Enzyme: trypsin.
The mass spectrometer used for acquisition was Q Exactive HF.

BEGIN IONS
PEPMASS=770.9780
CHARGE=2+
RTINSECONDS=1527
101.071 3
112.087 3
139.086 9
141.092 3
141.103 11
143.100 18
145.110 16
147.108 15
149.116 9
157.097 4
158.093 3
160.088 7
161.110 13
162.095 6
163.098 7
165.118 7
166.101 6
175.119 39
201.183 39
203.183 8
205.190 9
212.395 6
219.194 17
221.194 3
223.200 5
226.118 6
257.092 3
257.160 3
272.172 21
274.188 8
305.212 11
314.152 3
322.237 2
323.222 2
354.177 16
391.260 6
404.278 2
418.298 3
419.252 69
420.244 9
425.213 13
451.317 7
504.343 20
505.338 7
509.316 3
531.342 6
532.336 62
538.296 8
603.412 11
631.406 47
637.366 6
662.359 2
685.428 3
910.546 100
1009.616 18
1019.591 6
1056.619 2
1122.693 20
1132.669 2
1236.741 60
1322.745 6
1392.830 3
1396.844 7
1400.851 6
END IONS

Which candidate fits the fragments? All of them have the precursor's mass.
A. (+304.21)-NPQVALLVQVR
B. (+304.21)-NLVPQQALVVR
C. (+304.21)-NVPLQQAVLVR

The answer is (+304.21)-NLVPQQALVVR, option B. Per candidate, the matched b and y ions number 4 for A, 9 for B and 5 for C.

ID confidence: almost certain
Annotated peaks: 910.546 y8 | 419.252 b1 | 532.336 b2 | 631.406 b3 | 175.119 y1 | 504.343 a2 | 1122.693 y10 | 1009.616 y9 | 354.177 internal PQQ | 425.213 internal PQQA | 305.212 intact tag | 603.412 a3 | 538.296 internal PQQAL | 274.188 y2 | 226.118 internal PQ | 637.366 internal PQQALV | 391.260 a1 | 257.160 y2-NH3 | 685.428 y6 | 101.071 immonium Q | 112.087 immonium R-NH3 | 158.093 y1-NH3